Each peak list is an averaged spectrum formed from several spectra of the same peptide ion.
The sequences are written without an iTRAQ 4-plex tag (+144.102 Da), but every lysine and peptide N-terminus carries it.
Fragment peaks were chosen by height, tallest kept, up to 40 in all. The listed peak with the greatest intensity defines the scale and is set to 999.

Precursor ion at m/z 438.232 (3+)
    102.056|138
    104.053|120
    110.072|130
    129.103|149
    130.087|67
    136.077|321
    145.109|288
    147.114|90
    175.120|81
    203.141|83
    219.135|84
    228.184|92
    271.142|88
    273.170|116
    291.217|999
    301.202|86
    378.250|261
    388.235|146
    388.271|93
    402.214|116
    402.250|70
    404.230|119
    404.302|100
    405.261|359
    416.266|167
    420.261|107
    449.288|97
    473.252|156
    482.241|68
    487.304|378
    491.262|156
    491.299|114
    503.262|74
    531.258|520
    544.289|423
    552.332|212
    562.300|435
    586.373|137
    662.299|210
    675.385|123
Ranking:
- QEEMVFNK: very strong
Modified residues: only the fixed ones
Monoisotopic mass: 1311.6737 Da
Matched intensity: 44%
Bonds covered: 7 of 7
Stretches of unproven order: none
Fragment annotation:
102.056 imm E
104.053 imm M
145.109 whole tag
273.170 b1
291.217 y1
388.235 y2-NH3
402.214 b2
405.261 y2
503.262 a3
531.258 b3
552.332 y3
662.299 b4

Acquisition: Organism(s): Plasmodium falciparum. The technique used to fragment the peptides was HCD.